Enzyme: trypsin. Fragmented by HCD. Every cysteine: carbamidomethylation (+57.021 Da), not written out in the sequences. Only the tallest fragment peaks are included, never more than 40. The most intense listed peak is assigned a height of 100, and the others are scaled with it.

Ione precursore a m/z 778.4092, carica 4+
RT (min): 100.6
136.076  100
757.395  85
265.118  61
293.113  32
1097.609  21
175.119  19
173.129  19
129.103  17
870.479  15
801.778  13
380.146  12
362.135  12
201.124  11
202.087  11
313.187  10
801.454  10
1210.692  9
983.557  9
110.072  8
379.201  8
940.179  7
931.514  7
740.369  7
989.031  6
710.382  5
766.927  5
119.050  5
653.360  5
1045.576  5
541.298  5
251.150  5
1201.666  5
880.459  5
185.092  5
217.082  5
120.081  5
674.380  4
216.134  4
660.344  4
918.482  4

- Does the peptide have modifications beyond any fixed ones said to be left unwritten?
  No modification to report.

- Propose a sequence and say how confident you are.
  YESLTDPSKLDSGKELHINLIPNKQDR
Posterior probability: 99%

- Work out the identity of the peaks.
  m/z 110.072: H immonium
m/z 136.076: Y immonium
m/z 173.129: internal SL-CO
m/z 175.119: y1
m/z 185.092: internal PS
m/z 201.124: internal SL
m/z 216.134: internal SK
m/z 217.082: internal ES
m/z 251.150: internal LH
m/z 265.118: a2
m/z 293.113: b2
m/z 313.187: internal PSK
m/z 362.135: b3-H2O
m/z 379.201: y6 2+
m/z 380.146: b3
m/z 541.298: internal PSKLD
m/z 660.344: y5
m/z 674.380: y11 2+
m/z 740.369: y6-NH3
m/z 757.395: y6
m/z 801.454: y21 3+
m/z 870.479: y7
m/z 931.514: y16 2+
m/z 940.179: y25 3+
m/z 983.557: y8
m/z 989.031: y17 2+
m/z 1045.576: y18 2+
m/z 1097.609: y9
m/z 1201.666: y21 2+
m/z 1210.692: y10

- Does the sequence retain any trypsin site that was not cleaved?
  Cleavage was missed after K9, K14 and K24, for a total of 3.

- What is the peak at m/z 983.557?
  The annotation at m/z 983.557 is y8, which stands for the last 8 residues (LIPNKQDR), charge 1+.